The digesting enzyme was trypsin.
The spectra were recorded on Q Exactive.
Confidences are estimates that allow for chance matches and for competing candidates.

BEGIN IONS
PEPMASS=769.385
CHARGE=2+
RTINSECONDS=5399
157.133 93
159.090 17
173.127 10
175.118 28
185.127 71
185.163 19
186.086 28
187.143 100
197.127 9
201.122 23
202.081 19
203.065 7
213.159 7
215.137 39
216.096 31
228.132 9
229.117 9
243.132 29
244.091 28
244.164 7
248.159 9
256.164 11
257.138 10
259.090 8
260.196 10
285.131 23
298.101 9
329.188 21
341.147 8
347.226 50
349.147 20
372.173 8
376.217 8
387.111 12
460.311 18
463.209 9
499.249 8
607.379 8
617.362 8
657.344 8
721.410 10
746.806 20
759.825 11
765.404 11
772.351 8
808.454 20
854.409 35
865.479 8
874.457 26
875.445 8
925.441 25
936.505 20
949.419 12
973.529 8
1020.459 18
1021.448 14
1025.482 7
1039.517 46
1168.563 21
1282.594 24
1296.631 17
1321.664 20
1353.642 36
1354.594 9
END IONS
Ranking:
- AIANECQSNFISIK (0.99)
Elemental formula: C66H108N18O22S; Intensity explained: 36%; Measured neutral mass: 1536.755 Da; Residues the ladder does not order: A1-I2, S8-N9, I13-K14
Ions assigned: {"y2": 260.196, "y3": 347.226, "y4": 460.311, "y5": 607.379, "y7": 808.454, "y8": 936.505, "y9": 1039.517, "y10": 1168.563, "y11": 1282.594, "y12": 1353.642, "b2": 185.127, "b3": 256.164, "b5": 499.249, "a2": 157.133, "SNF internal": 349.147}